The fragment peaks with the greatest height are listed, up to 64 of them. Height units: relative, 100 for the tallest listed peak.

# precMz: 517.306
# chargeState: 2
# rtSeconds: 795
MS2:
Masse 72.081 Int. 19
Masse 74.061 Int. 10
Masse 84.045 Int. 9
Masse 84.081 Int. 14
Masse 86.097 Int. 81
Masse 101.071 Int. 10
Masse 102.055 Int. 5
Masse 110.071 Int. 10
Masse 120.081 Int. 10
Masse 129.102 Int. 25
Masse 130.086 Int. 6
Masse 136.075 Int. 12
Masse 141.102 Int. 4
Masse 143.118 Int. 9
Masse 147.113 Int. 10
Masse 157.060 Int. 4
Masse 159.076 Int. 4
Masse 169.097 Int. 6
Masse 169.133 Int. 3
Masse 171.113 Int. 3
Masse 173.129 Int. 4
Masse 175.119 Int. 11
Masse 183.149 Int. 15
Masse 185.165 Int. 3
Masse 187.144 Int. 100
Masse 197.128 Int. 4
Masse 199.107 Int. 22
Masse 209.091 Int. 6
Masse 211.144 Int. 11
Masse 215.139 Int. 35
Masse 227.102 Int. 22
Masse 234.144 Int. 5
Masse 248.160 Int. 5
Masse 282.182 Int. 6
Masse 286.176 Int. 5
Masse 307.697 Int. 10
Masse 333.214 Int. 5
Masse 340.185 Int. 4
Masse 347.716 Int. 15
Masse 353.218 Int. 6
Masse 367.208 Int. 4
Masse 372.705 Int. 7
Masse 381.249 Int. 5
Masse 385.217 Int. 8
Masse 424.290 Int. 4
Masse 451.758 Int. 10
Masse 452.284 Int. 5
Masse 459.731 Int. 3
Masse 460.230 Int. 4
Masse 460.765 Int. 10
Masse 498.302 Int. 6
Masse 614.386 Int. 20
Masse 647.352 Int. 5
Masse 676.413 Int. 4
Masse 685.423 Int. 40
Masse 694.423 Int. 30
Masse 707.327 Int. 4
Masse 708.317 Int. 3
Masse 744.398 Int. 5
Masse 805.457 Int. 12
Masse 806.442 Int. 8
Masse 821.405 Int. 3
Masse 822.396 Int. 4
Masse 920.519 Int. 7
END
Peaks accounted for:
147.113: y1 +K
248.160: y2 +T
385.217: y3 +H
498.302: y4 +I
694.423: y6 +PV
347.716: y6++
920.519: y8 +PT[Formyl]
460.765: y8++
211.144: b2 +IP
340.185: b3 +T[Formyl]
129.102: y1-H2O
130.086: y1-NH3
367.208: y3-H2O
676.413: y6-H2O
805.457: y7-H2O
806.442: y7-NH3
451.758: y8-H2O++
183.149: a2
72.081: Imm-V
74.061: Imm-T
84.081: Imm-K-NH3
86.097: Imm-L/I
110.071: Imm-H
ID: IPT[Formyl]PVIHTK [0.90]
Modifications: formylation on T3 | Molecular formula: C48H80N12O13 | Monoisotopic mass: 1032.5968 Da | Share of listed intensity explained: 42% | From protein: Creatine kinase U-type, mitochondrial (CKMT1A, P12532) | Taxon: Homo sapiens | Observed mass: 1032.597 Da | Residues whose order the peaks leave open: P4-V5

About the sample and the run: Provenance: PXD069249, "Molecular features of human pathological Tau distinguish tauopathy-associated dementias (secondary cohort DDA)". Derived from Homo sapiens. Sample conditions: material: brain tissue, Brodmann area 39; extract: sarkosyl-insoluble fraction; clinical group: progressive supranuclear palsy. Digestion enzyme: trypsin. Spectra from Q Exactive HF, fragmentation method HCD.